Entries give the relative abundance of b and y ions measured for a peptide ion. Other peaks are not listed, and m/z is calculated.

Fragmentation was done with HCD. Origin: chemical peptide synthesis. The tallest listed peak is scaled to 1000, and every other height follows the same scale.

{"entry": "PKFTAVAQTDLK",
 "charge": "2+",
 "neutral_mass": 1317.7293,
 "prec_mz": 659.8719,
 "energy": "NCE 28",
 "ms2": {"147.11": [333, "y1"], "226.15": [833, "b2"], "260.20": [333, "y2"], "373.22": [333, "b3"], "375.22": [111, "y3"], "474.27": [56, "b4"], "476.27": [111, "y4"], "545.31": [111, "b5"], "604.33": [167, "y5"], "611.35": [333, "y11^2"], "644.38": [167, "b6"], "675.37": [333, "y6"], "774.44": [278, "y7"], "845.47": [278, "y8"], "946.52": [444, "y9"], "1059.55": [222, "b10"], "1093.59": [1000, "y10"], "1172.63": [111, "b11"]}}

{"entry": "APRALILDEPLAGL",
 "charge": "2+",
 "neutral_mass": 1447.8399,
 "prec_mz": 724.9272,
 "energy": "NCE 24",
 "ms2": {"132.10": [242, "y1"], "189.12": [379, "y2"], "260.16": [606, "y3"], "368.25": [45, "b7^2"], "373.24": [15, "y4"], "396.24": [45, "b4"], "425.76": [61, "b8^2"], "470.30": [1000, "y5"], "490.28": [242, "b9^2"], "509.32": [288, "b5"], "538.81": [455, "b10^2"], "595.35": [258, "b11^2"], "599.34": [91, "y6"], "622.40": [697, "b6"], "630.87": [182, "b12^2"], "659.38": [45, "b13^2"], "714.37": [45, "y7"], "735.49": [379, "b7"], "827.45": [182, "y8"], "850.51": [212, "b8"], "940.53": [45, "y9"], "979.56": [818, "b9"], "1189.69": [182, "b11"], "1260.73": [30, "b12"]}}

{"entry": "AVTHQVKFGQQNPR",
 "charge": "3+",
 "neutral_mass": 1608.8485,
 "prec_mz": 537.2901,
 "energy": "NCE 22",
 "ms2": {"537.30": [1000, "y9^2"], "669.85": [10, "b12^2"], "720.38": [20, "y12^2"]}}

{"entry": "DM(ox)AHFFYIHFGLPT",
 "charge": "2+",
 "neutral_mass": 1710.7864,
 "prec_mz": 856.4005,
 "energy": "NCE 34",
 "ms2": {"217.12": [1000, "y2"], "263.07": [120, "b2"], "330.20": [40, "y3"], "334.11": [50, "b3"], "464.69": [10, "b7^2"], "471.17": [180, "b4"], "534.29": [10, "y5"], "589.76": [370, "b9^2"], "618.23": [120, "b5"], "663.29": [110, "b10^2"], "671.35": [60, "y6"], "689.85": [20, "y11^2"], "691.80": [410, "b11^2"], "748.34": [60, "b12^2"], "765.30": [110, "b6"], "928.37": [320, "b7"], "1041.45": [400, "b8"], "1094.57": [20, "y9"], "1178.51": [40, "b9"], "1241.64": [20, "y10"], "1382.60": [30, "b11"], "1495.68": [30, "b12"]}}

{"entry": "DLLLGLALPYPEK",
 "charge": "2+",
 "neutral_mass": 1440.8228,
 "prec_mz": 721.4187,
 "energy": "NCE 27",
 "ms2": {"147.11": [30, "y1"], "229.12": [710, "b2"], "276.16": [10, "y2"], "342.20": [880, "b3"], "373.21": [440, "y3"], "455.29": [120, "b4"], "512.31": [190, "b5"], "536.27": [40, "y4"], "550.82": [20, "y10^2"], "607.36": [40, "y11^2"], "625.39": [110, "b6"], "633.32": [600, "y5"], "696.43": [210, "b7"], "746.41": [310, "y6"], "809.51": [70, "b8"], "817.45": [450, "y7"], "930.53": [170, "y8"], "987.55": [1000, "y9"], "1100.64": [420, "y10"], "1213.72": [60, "y11"]}}

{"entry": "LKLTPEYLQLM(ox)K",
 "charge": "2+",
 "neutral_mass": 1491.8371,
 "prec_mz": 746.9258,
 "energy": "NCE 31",
 "ms2": {"147.11": [110, "y1"], "242.19": [430, "b2"], "294.15": [110, "y2"], "355.27": [240, "b3"], "407.23": [50, "y3"], "456.32": [220, "b4"], "519.27": [60, "y8^2"], "535.29": [90, "y4"], "648.37": [60, "y5"], "690.38": [120, "y11^2"], "811.44": [60, "y6"], "1037.53": [1000, "y8"], "1086.62": [40, "b9"], "1138.58": [360, "y9"], "1251.67": [340, "y10"]}}